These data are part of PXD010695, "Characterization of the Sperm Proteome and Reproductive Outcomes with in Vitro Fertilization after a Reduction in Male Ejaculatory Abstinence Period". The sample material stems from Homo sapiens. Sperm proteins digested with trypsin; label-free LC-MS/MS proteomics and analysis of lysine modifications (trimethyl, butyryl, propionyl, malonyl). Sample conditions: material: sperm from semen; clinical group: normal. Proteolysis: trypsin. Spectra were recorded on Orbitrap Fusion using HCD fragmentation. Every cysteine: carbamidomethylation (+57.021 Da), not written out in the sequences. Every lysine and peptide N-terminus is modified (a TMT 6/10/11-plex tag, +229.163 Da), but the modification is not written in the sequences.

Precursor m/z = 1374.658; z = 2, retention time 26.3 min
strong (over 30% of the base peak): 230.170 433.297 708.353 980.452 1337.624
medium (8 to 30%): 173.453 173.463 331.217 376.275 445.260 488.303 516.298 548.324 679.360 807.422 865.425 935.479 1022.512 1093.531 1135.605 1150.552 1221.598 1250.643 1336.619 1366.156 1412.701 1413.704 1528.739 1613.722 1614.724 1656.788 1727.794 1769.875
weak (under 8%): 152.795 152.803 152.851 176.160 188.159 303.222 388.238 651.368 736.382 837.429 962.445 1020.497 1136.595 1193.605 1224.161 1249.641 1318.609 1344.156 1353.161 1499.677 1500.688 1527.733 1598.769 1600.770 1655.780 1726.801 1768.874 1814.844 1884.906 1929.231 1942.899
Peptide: TGGAYGEDLGADYNLSQVCDGK, firm
Calculated mass: 2747.3114 Da
Bonds covered: 21 of 21
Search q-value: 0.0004
Observed mass: 2747.301 Da
Residues the ladder does not order: none
Fragment annotation: 230.170 intact tag, 303.222 a1, 331.217 b1, 376.275 y1, 388.238 b2, 433.297 y2, 445.260 b3, 488.303 a4, 516.298 b4, 548.324 y3, 651.368 a5, 679.360 b5, 708.353 y4, 736.382 b6, 807.422 y5, 837.429 a7, 865.425 b7, 935.479 y6, 962.445 b8-H2O, 980.452 b8, 1022.512 y7, 1093.531 b9, 1135.605 y8, 1150.552 b10, 1193.605 a11, 1221.598 b11, 1249.641 y9, 1250.643 y9 M+1, 1318.609 b12-H2O, 1336.619 b12, 1337.624 b12 M+1, 1366.156 prec-NH3^2, 1412.701 y10, 1413.704 y10 M+1, 1499.677 b13, 1500.688 b13 M+1, 1527.733 y11, 1598.769 y12, 1613.722 b14, 1614.724 b14 M+1, 1655.780 y13, 1726.801 b15, 1727.794 b15 M+1, 1768.874 y14